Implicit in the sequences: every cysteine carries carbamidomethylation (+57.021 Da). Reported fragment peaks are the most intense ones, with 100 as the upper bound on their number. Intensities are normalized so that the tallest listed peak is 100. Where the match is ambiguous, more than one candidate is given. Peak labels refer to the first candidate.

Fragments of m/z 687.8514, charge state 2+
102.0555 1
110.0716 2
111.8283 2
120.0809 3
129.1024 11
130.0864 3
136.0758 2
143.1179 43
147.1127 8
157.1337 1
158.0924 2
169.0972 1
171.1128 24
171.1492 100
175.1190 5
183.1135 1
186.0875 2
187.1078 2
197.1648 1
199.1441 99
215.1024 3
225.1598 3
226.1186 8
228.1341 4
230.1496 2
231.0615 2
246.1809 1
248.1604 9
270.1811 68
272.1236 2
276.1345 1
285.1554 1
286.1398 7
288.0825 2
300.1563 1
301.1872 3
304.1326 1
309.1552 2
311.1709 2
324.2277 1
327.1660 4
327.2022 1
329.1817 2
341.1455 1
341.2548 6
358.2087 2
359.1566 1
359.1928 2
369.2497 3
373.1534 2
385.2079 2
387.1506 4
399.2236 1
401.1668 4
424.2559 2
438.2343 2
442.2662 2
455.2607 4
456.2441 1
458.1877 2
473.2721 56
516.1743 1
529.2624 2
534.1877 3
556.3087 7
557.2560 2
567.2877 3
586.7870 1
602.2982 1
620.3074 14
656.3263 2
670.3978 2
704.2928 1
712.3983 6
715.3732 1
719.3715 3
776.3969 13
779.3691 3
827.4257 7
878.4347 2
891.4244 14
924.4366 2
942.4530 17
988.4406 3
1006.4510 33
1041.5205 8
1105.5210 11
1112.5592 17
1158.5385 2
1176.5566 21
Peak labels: {"129.1024": "y1-H2O+", "130.0864": "y1-NH3+", "143.1179": "int. VA-CO", "147.1127": "y1+", "171.1128": "int. VA", "171.1492": "a2+", "187.1078": "int. VD-CO", "199.1441": "b2+", "215.1024": "int. VD", "226.1186": "int. PQ", "230.1496": "y2-H2O+", "231.0615": "int. DD", "248.1604": "y2+", "270.1811": "b3+", "272.1236": "int. DGV", "286.1398": "int. AVD", "288.0825": "int. DDG", "304.1326": "int. GVM[+15.9949]", "309.1552": "int. PQT-H2O", "327.1660": "int. PQT", "341.2548": "a4+", "358.2087": "y3-H2O+", "359.1928": "y3-NH3+", "369.2497": "b4+", "373.1534": "int. M[+15.9949]PQ", "385.2079": "int. VAVD", "387.1506": "int. VDDG", "401.1668": "int. AVDD", "455.2607": "y4-H2O+", "456.2441": "y4-NH3+", "473.2721": "y4+", "556.3087": "y5-CH4SO+", "602.2982": "y5-H2O+", "620.3074": "y5+", "656.3263": "b7+", "712.3983": "y7-CH4SO+", "719.3715": "y6+", "776.3969": "y7+", "827.4257": "y8-CH4SO+", "891.4244": "y8+", "942.4530": "y9-CH4SO+", "988.4406": "y9-H2O+", "1006.4510": "y9+", "1041.5205": "y10-CH4SO+", "1105.5210": "y10+", "1112.5592": "y11-CH4SO+", "1158.5385": "y11-H2O+", "1176.5566": "y11+"}
Candidates, best first: {"VVAVDDGVM[+15.9949]PQTK": 0.99}
Modified residues: oxidation on M9; Chemical formula: C58H99N15O21S; Explained intensity: 89%; Cleavages seen: 10 of 12; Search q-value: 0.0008; Source protein: Elongation factor 1-alpha (tuf, O27132); Location: 105-117; Specificity: one end was not made by the enzyme

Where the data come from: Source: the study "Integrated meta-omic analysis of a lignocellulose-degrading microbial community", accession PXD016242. Cleavage enzyme: trypsin. Run on Q Exactive, fragmented with HCD.